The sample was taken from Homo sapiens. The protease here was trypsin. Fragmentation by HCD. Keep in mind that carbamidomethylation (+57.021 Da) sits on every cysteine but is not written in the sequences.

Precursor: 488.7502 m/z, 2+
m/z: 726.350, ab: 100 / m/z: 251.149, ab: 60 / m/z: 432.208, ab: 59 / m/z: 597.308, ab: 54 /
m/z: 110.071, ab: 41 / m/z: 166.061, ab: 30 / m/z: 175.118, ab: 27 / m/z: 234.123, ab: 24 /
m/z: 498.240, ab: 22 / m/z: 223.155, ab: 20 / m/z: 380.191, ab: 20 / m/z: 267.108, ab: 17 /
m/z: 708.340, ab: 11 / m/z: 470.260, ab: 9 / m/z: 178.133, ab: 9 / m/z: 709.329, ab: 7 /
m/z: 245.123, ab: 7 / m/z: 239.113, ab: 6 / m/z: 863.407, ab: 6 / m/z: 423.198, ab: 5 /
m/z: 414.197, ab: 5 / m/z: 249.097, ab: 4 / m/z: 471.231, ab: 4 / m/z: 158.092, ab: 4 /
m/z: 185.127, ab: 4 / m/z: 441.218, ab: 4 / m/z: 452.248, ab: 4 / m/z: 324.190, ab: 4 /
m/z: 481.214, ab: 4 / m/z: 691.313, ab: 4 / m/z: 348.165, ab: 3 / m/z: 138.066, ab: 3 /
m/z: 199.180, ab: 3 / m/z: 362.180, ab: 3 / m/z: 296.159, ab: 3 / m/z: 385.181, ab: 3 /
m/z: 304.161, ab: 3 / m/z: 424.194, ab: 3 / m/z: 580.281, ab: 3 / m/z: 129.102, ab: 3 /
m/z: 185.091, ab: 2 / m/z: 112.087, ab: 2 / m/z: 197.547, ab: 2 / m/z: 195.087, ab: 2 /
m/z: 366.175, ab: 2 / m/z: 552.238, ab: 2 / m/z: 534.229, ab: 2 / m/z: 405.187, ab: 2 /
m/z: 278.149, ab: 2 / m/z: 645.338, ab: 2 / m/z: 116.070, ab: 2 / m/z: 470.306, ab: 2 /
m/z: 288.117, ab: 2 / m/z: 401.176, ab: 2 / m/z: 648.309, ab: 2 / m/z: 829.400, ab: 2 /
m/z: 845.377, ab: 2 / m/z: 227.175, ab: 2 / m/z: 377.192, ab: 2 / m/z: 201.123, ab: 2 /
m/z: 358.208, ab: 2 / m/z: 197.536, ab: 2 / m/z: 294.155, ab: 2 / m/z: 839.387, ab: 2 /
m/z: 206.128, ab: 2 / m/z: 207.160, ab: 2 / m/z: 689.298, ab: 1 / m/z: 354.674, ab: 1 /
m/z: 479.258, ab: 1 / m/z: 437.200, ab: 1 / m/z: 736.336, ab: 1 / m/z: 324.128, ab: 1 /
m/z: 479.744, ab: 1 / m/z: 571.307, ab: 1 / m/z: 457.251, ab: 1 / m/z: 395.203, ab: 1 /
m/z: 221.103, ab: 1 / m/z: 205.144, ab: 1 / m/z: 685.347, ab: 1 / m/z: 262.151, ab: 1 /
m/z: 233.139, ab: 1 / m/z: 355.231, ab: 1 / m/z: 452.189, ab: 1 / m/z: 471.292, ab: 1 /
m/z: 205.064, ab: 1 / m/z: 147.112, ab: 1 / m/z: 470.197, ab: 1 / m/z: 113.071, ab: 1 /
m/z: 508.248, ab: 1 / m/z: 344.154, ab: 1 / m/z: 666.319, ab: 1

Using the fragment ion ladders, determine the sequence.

For precursor m/z 488.7502 and charge 2+: neutral mass 975.486 Da.

Beginning at water plus a proton (19.018), read the y ions from the C-terminus:
y1 175.118: +156.100 = R
y2 304.161: +129.043 = E
y3 441.218: +137.057 = H
y4 498.240: +57.022 = G
y5 597.308: +99.068 = V
y6 726.350: +129.042 = E
y7 863.407: +137.057 = H
Subtract the last y ion from the whole peptide (MH+): 113.09 = L/I

The b ions, taken from the N-terminus, build up from a proton (1.007):
b2 251.149: +250.142 = possibly H + L/I (order not shown)
b3 380.191: +129.042 = E
b4 479.258: +99.067 = V

LHEVGHER, calculated mass 975.489 Da, is the peptide that was matched. The mass differences alone cannot distinguish L from I.

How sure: near certain
Labelled peaks: {"y1": 175.118, "y2": 304.161, "y3": 441.218, "y4": 498.240, "y5": 597.308, "y6": 726.350, "y7": 863.407, "y7^2": 432.208, "b2": 251.149, "b3": 380.191, "b4": 479.258, "y1-NH3": 158.092, "y3-NH3": 424.194, "y4-NH3": 481.214, "y5-NH3": 580.281, "y6-H2O": 708.340, "y6-NH3": 709.329, "y6-H2O^2": 354.674, "y7-H2O^2": 423.198, "b2-H2O": 233.139, "b3-H2O": 362.180, "a2": 223.155, "parent-H2O^2": 479.744, "GH internal": 195.087, "HE-CO internal": 239.113, "HE-H2O internal": 249.097, "HE internal": 267.108, "VGH internal": 294.155, "GHE internal": 324.128, "HEV-H2O internal": 348.165, "HEV internal": 366.175, "immonium H": 110.071, "immonium R-NH3": 112.087}